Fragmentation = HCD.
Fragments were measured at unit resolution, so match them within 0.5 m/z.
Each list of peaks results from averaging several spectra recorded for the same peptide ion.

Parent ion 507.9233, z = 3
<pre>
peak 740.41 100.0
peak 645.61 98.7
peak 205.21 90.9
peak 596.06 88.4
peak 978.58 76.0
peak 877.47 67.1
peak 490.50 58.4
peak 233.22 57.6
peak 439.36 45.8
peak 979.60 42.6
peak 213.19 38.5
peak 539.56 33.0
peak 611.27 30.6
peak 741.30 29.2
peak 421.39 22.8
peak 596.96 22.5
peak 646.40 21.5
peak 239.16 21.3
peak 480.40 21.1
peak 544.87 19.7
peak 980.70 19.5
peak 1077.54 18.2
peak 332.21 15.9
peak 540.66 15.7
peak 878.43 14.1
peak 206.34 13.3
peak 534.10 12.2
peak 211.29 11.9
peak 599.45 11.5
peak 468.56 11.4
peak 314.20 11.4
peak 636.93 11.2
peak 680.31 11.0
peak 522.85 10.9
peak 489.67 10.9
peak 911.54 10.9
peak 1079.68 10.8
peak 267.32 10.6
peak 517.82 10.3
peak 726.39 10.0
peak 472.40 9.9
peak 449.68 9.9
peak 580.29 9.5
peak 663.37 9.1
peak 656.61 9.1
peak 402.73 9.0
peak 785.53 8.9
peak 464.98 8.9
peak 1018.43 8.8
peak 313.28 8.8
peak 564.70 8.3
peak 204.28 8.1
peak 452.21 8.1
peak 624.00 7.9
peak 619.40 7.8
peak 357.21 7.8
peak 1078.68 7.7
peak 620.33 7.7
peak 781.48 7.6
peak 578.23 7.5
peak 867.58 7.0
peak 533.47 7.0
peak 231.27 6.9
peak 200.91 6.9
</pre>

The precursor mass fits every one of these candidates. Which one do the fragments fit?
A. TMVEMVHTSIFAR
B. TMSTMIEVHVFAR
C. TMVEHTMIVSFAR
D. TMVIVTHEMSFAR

Best fit: D

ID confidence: secure, 99%
Interpreted peaks: 205.21 a2, 233.22 b2, 314.20 b3-H2O or b6-H2O++, 332.21 b3, 439.36 y7++, 480.40 y4, 489.67 y8++, 539.56 y9++, 596.06 y10++, 611.27 y5, 645.61 y11++, 740.41 y6, 741.30 y6 isotope, 877.47 y7, 878.43 y7 isotope, 911.54 b8, 978.58 y8, 979.60 y8 isotope, 1077.54 y9, 1078.68 y9 isotope